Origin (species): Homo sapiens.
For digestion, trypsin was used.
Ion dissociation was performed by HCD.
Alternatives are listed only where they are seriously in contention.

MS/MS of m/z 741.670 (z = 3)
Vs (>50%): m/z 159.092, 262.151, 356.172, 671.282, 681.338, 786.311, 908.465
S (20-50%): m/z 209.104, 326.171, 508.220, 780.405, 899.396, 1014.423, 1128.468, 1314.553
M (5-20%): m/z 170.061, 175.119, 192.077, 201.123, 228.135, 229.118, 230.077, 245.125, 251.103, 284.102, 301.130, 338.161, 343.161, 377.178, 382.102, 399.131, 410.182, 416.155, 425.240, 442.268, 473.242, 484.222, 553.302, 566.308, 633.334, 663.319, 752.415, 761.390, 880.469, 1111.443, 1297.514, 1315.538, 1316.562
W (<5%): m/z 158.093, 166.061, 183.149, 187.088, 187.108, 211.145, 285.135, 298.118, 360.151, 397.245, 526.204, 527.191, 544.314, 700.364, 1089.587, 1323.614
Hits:
  AHFPLDVQWNDLDYMDSR via the M+1 peak (90%)
PTMs: none
Molecular formula: C99H140N26O31S
Calculated monoisotopic mass: 2220.9899 Da
Bonds covered: 15 of 17
Taxon: Homo sapiens
Order not shown by the fragments: A1-H2, P4-L5
Peak annotations: 158.09 (y1-NH3), 159.09 (imm. W), 175.12 (y1), 183.15 (int PL-CO), 201.12 (int LD-CO), 209.10 (b2), 211.15 (int PL), 228.14 (int VQ), 229.12 (int LD), 230.08 (int ND), 245.13 (y2-NH3), 262.15 (y2), 285.14 (int HF), 301.13 (int WN), 326.17 (int PLD), 338.16 (b3-H2O), 343.16 (int DVQ), 356.17 (b3), 360.15 (y3-NH3), 377.18 (y3), 416.16 (int WND), 425.24 (int PLDV), 473.24 (int FPLD), 508.22 (y4), 553.30 (int PLDVQ), 566.31 (b5), 663.32 (b6-H2O), 671.28 (y5), 681.34 (b6), 752.42 (a7), 780.41 (b7), 786.31 (y6), 880.47 (a8), 899.40 (y7), 908.47 (b8), 1014.42 (y8), 1111.44 (y9-NH3), 1128.47 (y9), 1297.51 (y10-NH3), 1314.55 (y10), 1323.61 (b11)